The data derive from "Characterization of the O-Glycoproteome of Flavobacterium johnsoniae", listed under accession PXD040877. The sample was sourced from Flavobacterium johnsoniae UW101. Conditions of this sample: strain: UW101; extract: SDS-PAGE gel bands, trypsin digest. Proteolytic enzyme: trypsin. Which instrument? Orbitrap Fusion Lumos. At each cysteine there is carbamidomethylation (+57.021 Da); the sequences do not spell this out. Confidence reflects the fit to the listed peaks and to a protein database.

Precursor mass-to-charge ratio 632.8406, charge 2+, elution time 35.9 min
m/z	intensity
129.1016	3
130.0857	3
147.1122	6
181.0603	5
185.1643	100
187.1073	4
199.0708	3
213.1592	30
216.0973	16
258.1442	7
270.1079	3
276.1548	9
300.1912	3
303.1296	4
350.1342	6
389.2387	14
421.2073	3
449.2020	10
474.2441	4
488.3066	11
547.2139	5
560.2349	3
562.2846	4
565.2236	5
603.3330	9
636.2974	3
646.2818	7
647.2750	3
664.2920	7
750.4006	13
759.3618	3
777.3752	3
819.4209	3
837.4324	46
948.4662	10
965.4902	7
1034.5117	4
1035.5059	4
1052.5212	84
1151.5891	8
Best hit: LVSQSFDVIEK
P(correct): 99%
Calculated monoisotopic mass: 1263.6711 Da; Bond coverage: 10 of 10; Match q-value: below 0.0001; Organism: Flavobacterium johnsoniae; Precursor neutral mass: 1263.667 Da; Residues the ladder does not order: none
Fragment assignments: y1 (147.1122); y2 (276.1548); y3 (389.2387); y4 (488.3066); y5 (603.3330); y6 (750.4006); y7 (837.4324); y8 (965.4902); y9 (1052.5212); y10 (1151.5891); b2 (213.1592); b3 (300.1912); b7 (777.3752); y1-H2O (129.1016); y1-NH3 (130.0857); y2-H2O (258.1442); y7-H2O (819.4209); y8-NH3 (948.4662); y8-H2O^2 (474.2441); y9-H2O (1034.5117); b7-H2O (759.3618); a2 (185.1643); int. VS (187.1073); int. SQ (216.0973); int. SQS (303.1296); int. SFD (350.1342); int. SFDV (449.2020); y9-H2O+i (1035.5059)